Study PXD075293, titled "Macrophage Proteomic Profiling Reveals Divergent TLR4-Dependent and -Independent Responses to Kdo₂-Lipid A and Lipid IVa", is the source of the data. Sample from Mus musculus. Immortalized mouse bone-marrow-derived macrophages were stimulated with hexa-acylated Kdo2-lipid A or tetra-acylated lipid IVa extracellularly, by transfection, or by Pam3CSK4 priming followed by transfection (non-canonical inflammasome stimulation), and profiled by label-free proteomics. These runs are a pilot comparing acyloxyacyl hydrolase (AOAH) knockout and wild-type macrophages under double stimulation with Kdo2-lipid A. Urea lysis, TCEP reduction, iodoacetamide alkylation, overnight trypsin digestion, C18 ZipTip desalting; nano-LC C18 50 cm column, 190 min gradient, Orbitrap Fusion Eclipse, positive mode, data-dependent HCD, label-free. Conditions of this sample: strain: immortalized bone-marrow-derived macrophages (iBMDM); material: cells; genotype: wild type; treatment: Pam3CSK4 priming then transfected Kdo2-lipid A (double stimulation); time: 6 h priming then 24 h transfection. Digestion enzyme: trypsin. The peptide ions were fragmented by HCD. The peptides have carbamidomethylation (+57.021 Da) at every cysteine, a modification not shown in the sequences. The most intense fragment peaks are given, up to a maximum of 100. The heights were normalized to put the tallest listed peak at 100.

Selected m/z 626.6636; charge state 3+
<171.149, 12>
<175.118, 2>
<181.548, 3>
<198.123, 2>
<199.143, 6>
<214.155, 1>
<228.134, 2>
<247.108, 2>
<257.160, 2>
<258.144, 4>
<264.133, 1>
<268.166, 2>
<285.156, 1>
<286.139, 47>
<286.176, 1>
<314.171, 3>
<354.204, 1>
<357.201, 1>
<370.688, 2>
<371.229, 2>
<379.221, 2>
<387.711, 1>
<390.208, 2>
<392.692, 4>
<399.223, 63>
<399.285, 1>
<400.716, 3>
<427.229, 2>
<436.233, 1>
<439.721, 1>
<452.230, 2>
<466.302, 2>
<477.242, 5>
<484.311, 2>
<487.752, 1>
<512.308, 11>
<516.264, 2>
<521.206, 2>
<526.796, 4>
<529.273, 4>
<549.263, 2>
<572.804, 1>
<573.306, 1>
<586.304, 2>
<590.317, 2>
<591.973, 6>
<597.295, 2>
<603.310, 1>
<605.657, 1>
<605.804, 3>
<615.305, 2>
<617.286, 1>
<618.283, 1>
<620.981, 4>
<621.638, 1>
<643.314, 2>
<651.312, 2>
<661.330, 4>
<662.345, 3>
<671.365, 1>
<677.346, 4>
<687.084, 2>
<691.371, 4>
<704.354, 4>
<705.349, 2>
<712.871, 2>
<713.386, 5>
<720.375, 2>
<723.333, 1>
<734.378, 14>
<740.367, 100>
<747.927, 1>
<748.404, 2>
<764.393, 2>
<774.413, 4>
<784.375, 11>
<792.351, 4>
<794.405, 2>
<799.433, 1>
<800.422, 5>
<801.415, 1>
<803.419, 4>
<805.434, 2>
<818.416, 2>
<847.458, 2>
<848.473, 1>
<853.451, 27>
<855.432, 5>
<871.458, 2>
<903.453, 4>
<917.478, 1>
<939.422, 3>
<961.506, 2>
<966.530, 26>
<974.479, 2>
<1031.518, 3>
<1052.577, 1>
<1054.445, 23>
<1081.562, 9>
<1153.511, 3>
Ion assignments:
- 175.118: y1
- 198.123: b2-H2O
- 390.208: y4
- 477.242: y5
- 516.264: b9^2
- 572.804: b10^2
- 573.306: y6-NH3
- 590.317: y6
- 620.981: precursor-NH3^3
- 671.365: b6
- 677.346: y7
- 734.378: y8
- 818.416: b7
- 847.458: y9
- 917.478: b8
- 961.506: y10
- 1031.518: b9
Interpretation: SKNEVLM[Oxidation]VNIGSLSTGGR
Match confidence: 0.90
Other contenders: nothing close
Molecular formula: C77H136N24O28S | Precursor error: +0.7 ppm | Neutral mass: 1876.969 Da | Order not fixed by the main ion series: S1-L6, T15-G17